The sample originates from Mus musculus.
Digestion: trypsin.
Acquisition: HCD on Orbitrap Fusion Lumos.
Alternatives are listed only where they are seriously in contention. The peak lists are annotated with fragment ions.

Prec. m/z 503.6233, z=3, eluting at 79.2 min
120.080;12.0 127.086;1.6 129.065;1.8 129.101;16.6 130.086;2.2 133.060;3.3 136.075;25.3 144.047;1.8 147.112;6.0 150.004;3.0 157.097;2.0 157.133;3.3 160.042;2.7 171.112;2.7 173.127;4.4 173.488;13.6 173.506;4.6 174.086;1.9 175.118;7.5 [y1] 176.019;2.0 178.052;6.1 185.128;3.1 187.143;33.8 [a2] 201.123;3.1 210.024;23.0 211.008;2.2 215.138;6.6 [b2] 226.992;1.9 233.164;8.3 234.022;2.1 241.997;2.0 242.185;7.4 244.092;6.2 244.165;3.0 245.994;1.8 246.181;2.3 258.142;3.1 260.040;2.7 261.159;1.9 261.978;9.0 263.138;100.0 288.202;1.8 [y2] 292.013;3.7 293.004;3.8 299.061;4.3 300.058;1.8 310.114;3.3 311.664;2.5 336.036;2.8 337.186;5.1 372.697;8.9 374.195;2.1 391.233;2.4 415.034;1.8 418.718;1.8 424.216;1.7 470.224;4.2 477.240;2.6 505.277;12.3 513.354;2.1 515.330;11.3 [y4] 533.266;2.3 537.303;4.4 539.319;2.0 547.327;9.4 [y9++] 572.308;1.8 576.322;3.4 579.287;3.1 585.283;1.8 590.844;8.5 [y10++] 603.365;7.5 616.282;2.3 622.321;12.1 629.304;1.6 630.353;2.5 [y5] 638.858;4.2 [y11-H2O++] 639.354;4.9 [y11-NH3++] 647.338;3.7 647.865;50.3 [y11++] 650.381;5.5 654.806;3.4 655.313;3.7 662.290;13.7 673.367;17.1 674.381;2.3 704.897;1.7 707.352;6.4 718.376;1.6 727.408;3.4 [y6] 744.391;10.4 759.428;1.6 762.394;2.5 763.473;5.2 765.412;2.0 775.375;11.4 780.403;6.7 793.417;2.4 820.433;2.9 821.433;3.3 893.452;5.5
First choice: TINSPLRPN[Deamidated]QVIR - confident, 98%
Formula: C65H113N21O20
Error: +0.7 ppm
Bond coverage: 8 of 12
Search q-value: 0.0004